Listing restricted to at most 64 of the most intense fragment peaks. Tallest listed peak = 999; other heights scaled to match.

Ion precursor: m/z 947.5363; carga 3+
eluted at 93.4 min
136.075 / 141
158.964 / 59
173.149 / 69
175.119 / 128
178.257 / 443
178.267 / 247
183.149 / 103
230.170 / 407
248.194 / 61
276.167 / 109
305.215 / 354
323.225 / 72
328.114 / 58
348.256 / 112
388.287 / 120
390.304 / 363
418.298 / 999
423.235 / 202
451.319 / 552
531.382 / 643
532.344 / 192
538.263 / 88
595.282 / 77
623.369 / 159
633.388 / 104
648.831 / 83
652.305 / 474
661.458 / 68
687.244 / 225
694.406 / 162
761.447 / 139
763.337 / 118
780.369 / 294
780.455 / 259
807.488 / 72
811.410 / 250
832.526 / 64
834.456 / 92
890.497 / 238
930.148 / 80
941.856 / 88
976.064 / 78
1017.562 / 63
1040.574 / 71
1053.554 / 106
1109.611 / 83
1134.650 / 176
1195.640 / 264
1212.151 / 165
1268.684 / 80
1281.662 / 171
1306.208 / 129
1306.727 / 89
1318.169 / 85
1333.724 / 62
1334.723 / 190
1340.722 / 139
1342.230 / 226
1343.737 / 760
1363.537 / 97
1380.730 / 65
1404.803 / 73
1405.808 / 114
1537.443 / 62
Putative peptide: (+304.21)-INTQEYLDVLGRPMVLAGDK(+304.21)
Probability correct: 99%
Mods: a TMTpro tag on the N-terminus and a TMTpro tag on K20 | Explained intensity: 40% | Species: Mus musculus | Measured neutral mass: 2839.587 Da
Annotated peaks: 136.075 = imm Y | 305.215 = intact tag | 390.304 = a1+ | 418.298 = b1+ | 451.319 = y1+ | 532.344 = b2+ | 623.369 = y3+ | 633.388 = b3+ | 694.406 = y4+ | 761.447 = b4+ | 807.488 = y5+ | 890.497 = b5+ | 941.856 = parent-NH3+++ | 1017.562 = b15++ | 1040.574 = y16++ | 1053.554 = b6+ | 1109.611 = b17++ | 1134.650 = y8+ | 1195.640 = b19++ | 1212.151 = y19++ | 1281.662 = b8+ | 1380.730 = b9+

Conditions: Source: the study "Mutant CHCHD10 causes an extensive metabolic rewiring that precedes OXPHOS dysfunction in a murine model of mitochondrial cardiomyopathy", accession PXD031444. The sample was sourced from Mus musculus. Sample conditions: material: heart. Protease used: trypsin. The instrument in this experiment was Orbitrap Fusion Lumos; ions were fragmented by HCD.